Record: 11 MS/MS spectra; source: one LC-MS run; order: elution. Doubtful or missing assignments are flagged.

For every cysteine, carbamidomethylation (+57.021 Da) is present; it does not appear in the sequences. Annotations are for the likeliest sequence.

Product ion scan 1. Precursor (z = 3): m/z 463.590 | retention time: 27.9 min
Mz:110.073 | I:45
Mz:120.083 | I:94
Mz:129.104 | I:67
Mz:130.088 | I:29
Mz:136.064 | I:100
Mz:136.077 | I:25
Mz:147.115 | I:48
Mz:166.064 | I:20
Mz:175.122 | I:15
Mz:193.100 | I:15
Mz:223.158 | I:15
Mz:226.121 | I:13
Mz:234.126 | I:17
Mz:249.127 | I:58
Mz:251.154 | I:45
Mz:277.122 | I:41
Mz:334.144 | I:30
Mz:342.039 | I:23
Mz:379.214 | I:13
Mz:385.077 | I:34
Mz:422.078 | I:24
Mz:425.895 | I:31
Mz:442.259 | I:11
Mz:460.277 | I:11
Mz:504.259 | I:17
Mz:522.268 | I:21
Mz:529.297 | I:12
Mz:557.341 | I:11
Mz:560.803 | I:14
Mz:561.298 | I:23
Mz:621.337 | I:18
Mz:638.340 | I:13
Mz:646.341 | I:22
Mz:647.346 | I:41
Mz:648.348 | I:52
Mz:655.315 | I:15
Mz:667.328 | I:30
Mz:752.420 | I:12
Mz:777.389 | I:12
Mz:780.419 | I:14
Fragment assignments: 147.115: y(1) +K; 522.268: y(4) +EM(ox)V; 621.337: y(5) +V; 638.340: y(10)++; 425.895: y(10)+++; 251.154: b(2) +LH; 379.214: b(3) +Q; 129.104: y(1)-H2O; 130.088: y(1)-NH3; 504.259: y(4)-H2O; 557.341: y(5)-CH4SO; 560.803: y(9)-H2O++; 561.298: y(9)-NH3++; 223.158: a(2); 442.259: parent-CH4SO+++; 110.073: Imm-H; 120.083: Imm-F
Sequence: LHQFNKVEM(ox)VK
Est. probability: 0.99
Share of listed intensity explained: 45%; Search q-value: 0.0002; Residues the ladder does not order: F4-K6, E8-V10

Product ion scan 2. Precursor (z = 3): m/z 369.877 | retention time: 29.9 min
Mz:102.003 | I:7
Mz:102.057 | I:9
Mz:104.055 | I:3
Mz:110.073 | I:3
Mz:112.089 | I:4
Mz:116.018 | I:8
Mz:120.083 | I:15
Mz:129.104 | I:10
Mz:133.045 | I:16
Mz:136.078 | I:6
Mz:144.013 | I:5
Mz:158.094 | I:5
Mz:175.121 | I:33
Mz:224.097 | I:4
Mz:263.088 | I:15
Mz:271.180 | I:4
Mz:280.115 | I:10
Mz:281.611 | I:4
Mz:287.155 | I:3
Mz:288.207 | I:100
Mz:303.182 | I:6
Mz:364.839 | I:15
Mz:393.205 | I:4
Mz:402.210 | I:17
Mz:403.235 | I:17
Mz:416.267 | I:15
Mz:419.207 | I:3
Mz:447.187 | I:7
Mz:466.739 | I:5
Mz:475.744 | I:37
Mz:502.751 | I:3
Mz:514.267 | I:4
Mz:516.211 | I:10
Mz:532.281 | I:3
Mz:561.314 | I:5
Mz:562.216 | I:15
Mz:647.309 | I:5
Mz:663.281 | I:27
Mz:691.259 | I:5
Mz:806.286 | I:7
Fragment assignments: 175.121: y(1) +R; 303.182: y(2) +Q; 416.267: y(3) +I; 561.314: b(5); 158.094: y(1)-NH3; 104.055: Imm-M
Sequence: KITM(ox)AMIQR
Est. probability: 0.65
Other candidates: KITMAM(ox)IQR (prob. 0.25)
Too few site-determining ions to place the modification firmly.

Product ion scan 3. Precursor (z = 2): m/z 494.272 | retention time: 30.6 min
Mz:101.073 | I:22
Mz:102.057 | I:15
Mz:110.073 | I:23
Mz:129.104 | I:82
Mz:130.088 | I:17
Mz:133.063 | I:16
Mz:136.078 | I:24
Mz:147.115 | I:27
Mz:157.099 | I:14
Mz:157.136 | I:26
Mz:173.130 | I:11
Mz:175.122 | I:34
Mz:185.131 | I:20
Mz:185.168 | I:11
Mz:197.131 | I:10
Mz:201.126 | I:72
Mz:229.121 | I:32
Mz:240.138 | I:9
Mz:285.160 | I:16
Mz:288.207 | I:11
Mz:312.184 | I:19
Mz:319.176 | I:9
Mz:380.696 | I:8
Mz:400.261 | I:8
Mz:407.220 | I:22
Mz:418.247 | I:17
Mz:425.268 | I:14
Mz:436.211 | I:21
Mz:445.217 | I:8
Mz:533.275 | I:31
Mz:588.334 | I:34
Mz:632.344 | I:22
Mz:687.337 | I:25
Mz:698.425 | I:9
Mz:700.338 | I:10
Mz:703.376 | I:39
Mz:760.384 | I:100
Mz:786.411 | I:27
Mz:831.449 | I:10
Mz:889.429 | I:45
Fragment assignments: 175.122: y(1) +R; 319.176: y(3) +SG; 418.247: y(4) +V; 533.275: y(5) +D; 632.344: y(6) +V; 703.376: y(7) +A; 831.449: y(8) +Q; 157.099: b(2) +GV; 285.160: b(3) +Q; 407.220: y(8)-H2O++; 129.104: a(2); 101.073: Imm-Q
Sequence: GVQAVDVSGR
Est. probability: 0.99
Share of listed intensity explained: 33%; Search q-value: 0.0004; Residues the ladder does not order: G1-V2, S8-G9

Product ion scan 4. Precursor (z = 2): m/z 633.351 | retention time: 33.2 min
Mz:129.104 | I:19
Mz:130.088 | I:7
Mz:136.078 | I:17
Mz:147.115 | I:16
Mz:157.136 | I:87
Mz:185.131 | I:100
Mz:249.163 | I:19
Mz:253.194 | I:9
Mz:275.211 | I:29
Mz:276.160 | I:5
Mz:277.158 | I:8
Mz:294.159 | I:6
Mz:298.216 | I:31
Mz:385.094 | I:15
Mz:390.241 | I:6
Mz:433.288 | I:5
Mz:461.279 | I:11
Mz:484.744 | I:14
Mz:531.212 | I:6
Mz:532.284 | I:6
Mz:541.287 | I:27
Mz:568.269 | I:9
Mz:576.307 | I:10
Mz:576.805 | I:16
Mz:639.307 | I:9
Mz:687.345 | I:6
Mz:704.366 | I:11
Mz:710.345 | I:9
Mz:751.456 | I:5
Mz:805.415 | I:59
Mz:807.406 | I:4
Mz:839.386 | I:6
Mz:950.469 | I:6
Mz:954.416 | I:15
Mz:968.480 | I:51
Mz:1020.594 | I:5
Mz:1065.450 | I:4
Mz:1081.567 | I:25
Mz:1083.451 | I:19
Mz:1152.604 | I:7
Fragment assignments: 147.115: y(1) +K; 275.211: y(2) +K; 390.241: y(3) +D; 576.307: y(5) +DA; 704.366: y(6) +Q; 968.480: y(8) +YT; 484.744: y(8)++; 1081.567: y(9) +L; 541.287: y(9)++; 1152.604: y(10) +A; 576.805: y(10)++; 185.131: b(2) +LA; 298.216: b(3) +L; 461.279: b(4) +Y; 805.415: b(7) +TQD; 129.104: y(1)-H2O; 130.088: y(1)-NH3; 687.345: y(6)-NH3; 950.469: y(8)-H2O; 532.284: y(9)-H2O++; 157.136: a(2); 433.288: a(4); 249.163: int. LY-CO; 277.158: int. LY; 136.078: Imm-Y
Sequence: LALYTQDADKK
Est. probability: 0.99
Share of listed intensity explained: 82%; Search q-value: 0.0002; Residues the ladder does not order: none

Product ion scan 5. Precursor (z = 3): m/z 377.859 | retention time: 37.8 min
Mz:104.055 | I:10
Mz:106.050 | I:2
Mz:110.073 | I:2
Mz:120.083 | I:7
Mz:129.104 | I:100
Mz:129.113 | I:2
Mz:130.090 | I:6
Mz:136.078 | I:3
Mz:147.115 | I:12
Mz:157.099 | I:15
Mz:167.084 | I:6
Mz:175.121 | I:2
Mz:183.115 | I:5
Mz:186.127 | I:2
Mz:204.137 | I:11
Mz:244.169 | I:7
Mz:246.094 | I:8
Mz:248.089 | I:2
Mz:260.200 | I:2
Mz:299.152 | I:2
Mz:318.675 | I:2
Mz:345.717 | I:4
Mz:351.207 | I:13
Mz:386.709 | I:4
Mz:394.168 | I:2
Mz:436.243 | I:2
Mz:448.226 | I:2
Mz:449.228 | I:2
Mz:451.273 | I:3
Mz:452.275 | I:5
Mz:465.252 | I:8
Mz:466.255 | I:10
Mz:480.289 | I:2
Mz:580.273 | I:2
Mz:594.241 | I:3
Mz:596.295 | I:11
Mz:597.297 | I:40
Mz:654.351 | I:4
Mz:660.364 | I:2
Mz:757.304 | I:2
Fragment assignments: 147.115: y(1) +K; 244.169: y(2) +P; 386.709: y(6)++; 436.243: y(7)++ +V; 594.241: b(5)-H2O; 757.304: b(6)-H2O; 104.055: Imm-M; 110.073: Imm-H; 136.078: Imm-Y
Sequence: EMVHDYLPK
Est. probability: 0.90
Share of listed intensity explained: 14%; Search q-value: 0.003; Residues the ladder does not order: E1-M2, H4-L7

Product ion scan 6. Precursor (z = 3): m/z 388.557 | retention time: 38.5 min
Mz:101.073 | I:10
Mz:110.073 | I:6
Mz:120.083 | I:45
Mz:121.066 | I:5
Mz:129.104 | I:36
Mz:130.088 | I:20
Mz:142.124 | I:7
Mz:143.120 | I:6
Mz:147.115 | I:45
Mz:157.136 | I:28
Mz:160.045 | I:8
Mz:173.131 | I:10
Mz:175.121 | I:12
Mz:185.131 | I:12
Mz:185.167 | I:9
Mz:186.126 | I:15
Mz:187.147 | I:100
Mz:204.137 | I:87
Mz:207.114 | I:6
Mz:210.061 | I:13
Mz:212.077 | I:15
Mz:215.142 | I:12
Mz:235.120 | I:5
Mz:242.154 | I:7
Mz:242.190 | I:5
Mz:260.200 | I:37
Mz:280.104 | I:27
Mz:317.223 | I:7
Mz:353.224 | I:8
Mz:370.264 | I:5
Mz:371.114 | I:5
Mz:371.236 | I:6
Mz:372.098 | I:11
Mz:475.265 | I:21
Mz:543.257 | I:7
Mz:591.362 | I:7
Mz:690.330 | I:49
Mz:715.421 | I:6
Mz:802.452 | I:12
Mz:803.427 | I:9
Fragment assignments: 147.115: y(1) +K; 260.200: y(2) +L; 715.421: y(6); 802.452: y(7) +S; 475.265: y(8)++ +F; 215.142: b(2) +TI; 129.104: y(1)-H2O; 130.088: y(1)-NH3; 242.190: y(2)-H2O; 187.147: a(2); 120.083: Imm-F
Sequence: TIFSSRPDLK
Est. probability: 0.99
Share of listed intensity explained: 46%; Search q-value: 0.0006; Residues the ladder does not order: T1-I2, S5-D8

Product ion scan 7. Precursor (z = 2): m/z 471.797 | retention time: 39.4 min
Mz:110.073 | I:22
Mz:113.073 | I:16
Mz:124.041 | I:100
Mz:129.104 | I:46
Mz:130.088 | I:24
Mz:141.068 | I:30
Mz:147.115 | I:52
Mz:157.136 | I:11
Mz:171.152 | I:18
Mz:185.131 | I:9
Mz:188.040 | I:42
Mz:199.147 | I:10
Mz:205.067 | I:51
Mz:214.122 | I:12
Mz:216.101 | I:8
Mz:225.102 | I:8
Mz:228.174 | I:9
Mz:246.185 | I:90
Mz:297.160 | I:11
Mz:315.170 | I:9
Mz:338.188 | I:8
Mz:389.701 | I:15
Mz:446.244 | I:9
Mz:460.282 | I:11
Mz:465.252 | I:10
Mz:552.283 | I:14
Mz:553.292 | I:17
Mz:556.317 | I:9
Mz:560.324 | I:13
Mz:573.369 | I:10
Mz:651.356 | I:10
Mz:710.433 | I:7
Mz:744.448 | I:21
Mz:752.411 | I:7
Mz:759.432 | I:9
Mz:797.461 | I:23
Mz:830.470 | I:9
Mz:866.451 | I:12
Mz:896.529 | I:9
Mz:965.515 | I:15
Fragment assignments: 560.324: y(5); 744.448: y(7) +AI; 199.147: b(2) +VV; 171.152: a(2)
Sequence: VVAIGISQR
Est. probability: 0.55
Other candidates: LANALNKAK (prob. 0.20)
More than one sequence is compatible with the scan.

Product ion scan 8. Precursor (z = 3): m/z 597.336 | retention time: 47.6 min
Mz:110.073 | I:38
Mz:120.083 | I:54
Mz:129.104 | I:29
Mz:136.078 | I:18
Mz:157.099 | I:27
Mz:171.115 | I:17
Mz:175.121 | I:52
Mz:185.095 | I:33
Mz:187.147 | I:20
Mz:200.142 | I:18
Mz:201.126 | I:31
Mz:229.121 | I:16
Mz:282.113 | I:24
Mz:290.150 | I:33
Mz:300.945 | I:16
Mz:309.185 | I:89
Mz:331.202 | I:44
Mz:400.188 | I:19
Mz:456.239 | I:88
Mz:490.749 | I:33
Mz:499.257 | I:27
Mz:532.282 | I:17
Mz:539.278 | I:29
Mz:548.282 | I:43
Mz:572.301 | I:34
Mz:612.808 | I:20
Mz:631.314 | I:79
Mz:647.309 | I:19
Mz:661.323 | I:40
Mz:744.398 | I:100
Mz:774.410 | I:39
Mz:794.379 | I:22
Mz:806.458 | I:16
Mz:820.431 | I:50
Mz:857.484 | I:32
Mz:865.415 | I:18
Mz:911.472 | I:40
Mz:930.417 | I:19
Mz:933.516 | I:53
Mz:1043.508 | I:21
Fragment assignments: 331.202: y(3) +PSK; 631.314: y(6) +GNE; 744.398: y(7) +L; 857.484: y(8) +I; 820.431: b(7); 933.516: b(8) +I; 129.104: y(1)-H2O; 157.099: y(3)-H2O++; 120.083: Imm-F
Sequence: KFTVTENIILGNEPSK
Est. probability: 0.90
Share of listed intensity explained: 33%; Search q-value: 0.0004; Residues the ladder does not order: K1-N7, G11-E13, P14-K16
Probably co-isolated: SPEYVAVLEDNPYHR, charge 3, m/z 596.96; its peaks: 175.121: y(1); 185.095: b(2); 572.301: y(4); 647.309: b(6); 930.417: y(7); 1043.508: y(8)

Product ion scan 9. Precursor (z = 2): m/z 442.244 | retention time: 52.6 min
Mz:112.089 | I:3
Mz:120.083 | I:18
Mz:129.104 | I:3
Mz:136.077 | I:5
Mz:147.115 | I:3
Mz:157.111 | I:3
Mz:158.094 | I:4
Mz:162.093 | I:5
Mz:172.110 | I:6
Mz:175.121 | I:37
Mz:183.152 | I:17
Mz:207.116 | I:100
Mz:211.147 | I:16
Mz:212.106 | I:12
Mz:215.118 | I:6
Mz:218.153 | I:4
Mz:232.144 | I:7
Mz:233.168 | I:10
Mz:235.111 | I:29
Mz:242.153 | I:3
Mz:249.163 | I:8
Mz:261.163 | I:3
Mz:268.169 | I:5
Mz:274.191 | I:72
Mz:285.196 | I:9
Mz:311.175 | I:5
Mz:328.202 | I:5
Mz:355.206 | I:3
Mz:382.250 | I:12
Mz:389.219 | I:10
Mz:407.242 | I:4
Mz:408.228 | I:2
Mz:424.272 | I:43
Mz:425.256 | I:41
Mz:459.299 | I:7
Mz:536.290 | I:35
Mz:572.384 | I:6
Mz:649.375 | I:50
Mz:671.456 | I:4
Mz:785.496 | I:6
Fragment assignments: 175.121: y(1) +R; 274.191: y(2) +V; 389.219: y(3) +D; 536.290: y(4) +F; 649.375: y(5) +I; 235.111: b(2) +SF; 157.111: y(1)-H2O; 158.094: y(1)-NH3; 207.116: a(2); 233.168: int. FI-CO; 261.163: int. FI; 112.089: Imm-R-NH3; 120.083: Imm-F
Sequence: SFIFDVR
Est. probability: 0.99
Share of listed intensity explained: 60%; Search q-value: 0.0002; Residues the ladder does not order: S1-F2

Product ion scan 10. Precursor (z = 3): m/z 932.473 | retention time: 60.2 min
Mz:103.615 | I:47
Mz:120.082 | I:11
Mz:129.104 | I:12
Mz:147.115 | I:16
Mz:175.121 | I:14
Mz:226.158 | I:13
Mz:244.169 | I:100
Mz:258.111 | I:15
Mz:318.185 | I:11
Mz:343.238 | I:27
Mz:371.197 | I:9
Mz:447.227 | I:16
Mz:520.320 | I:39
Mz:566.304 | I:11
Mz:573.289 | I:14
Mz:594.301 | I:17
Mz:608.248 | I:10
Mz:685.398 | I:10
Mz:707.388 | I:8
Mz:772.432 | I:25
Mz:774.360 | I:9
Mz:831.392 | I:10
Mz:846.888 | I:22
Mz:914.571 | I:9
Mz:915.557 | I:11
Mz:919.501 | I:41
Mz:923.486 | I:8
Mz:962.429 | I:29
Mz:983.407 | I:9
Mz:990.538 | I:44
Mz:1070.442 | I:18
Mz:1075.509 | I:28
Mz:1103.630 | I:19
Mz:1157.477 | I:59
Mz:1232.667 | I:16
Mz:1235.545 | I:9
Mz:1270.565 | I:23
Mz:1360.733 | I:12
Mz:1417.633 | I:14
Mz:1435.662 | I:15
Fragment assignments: 147.115: y(1) +K; 244.169: y(2) +P; 343.238: y(3) +V; 685.398: y(6) +ENV; 772.432: y(7) +S; 919.501: y(8) +F; 990.538: y(9) +A; 1103.630: y(10) +L; 1232.667: y(11) +E; 1360.733: y(12) +Q; 573.289: b(5); 774.360: b(7) +SN; 831.392: b(8) +G; 962.429: b(9) +M; 1075.509: b(10) +I; 1235.545: b(11) +C; 1435.662: b(13) +SL; 846.888: b(15)++ +QE; 129.104: y(1)-H2O; 226.158: y(2)-H2O; 258.111: int. QE; 371.197: int. LQE; 120.082: Imm-F
Sequence: MRGEVSNGMICSLQELAFSENVVPK
Est. probability: 0.99
Share of listed intensity explained: 61%; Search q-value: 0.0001; Residues the ladder does not order: M1-V5, S6-N7, S12-L13, E20-V22

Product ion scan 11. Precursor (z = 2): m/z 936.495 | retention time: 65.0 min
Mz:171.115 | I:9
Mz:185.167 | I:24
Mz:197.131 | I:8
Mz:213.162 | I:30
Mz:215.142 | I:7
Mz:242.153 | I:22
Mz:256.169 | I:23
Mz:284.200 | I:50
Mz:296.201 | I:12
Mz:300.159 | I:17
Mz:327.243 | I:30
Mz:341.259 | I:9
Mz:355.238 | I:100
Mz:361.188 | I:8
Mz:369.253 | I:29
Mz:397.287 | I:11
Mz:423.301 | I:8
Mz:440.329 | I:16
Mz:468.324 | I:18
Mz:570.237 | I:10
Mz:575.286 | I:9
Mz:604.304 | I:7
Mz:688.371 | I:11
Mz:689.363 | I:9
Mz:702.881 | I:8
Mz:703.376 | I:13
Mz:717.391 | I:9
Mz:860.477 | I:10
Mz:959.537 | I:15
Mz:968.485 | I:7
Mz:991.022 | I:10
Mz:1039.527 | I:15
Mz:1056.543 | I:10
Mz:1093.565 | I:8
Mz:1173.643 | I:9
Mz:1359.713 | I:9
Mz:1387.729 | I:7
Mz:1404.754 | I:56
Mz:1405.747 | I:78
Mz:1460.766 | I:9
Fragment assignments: 968.485: y(8); 1039.527: y(9) +A; 215.142: b(2) +LT; 197.131: b(2)-H2O; 296.201: b(3)-H2O
Sequence: LTVYENIAYAMEVVEK
Est. probability: 0.60

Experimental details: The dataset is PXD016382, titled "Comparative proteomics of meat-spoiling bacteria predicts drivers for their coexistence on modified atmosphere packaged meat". Five meat-spoiling bacteria (Brochothrix thermosphacta and four lactic acid bacteria of the genera Carnobacterium and Leuconostoc) were grown in a meat simulation medium under constant aeration with air, 100% N2, 30% CO2/70% O2 or 30% CO2/70% N2. The study asks how oxygen and carbon dioxide reshape each species' proteome, using label-free quantitative proteomics of exponential-phase cells from triplicate cultures. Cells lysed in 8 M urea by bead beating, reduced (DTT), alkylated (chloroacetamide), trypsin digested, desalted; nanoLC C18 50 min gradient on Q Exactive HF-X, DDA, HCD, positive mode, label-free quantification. Experimental condition: material: bacterial cells; medium: meat simulation medium; time: exponential growth phase. Proteins were cut into peptides with trypsin. Setup: Q Exactive HF-X, HCD.